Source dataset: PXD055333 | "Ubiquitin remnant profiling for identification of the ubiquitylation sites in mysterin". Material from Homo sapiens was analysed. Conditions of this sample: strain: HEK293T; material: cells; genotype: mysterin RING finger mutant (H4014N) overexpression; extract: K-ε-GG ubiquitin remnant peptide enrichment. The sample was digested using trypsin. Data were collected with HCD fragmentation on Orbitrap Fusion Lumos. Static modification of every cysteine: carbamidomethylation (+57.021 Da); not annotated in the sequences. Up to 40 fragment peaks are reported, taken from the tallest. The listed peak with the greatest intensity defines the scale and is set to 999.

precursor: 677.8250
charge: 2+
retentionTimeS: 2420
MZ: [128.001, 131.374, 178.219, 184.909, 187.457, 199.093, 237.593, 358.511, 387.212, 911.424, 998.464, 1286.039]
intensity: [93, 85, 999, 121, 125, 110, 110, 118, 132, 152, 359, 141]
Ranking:
* NK[GG]SLQMNDYK, probability 0.60
Neutral mass: 1353.635 Da
Assigned peaks:
911.424  y7
998.464  y8